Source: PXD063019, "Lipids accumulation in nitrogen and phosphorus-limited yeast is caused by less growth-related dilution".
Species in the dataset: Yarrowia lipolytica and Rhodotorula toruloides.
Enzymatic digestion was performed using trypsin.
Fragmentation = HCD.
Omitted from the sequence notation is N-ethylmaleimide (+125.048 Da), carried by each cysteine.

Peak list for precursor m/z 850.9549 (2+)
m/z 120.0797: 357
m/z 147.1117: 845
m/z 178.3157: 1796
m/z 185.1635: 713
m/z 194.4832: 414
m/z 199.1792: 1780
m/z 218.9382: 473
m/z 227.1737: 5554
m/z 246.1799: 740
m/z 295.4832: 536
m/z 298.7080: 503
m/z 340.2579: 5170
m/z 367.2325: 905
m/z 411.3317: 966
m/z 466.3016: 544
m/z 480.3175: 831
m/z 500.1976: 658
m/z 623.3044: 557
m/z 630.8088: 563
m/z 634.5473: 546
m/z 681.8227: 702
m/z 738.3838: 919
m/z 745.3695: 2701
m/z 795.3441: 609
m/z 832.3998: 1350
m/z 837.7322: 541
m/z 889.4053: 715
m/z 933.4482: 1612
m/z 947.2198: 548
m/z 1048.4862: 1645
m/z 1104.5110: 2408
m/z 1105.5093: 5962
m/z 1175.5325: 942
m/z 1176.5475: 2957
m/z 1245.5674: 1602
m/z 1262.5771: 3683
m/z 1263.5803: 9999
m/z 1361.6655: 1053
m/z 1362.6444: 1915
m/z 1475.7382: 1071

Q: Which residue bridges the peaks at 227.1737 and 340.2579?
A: The residue mass of leucine or isoleucine (L/I) is 113.0841, which matches the gap of 113.0842.

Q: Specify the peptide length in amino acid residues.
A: Its length is 17 residues.

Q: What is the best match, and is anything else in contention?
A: LLLVSAGNTSPSAEDVK [very high]

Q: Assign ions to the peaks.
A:
147.1117,y1
246.1799,y2
745.3695,y7
832.3998,y8
933.4482,y9
1104.5110,y11
1262.5771,y13
227.1737,b2
340.2579,b3
199.1792,a2
500.1976,internal PSAED

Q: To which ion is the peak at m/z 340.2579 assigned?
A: m/z 340.2579: b3, the first 3 residues (LLL), charge 1+.

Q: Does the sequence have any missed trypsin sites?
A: There are none.

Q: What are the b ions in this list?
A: b2 and b3.

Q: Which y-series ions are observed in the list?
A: y1, y2, y7, y8, y9, y11 and y13.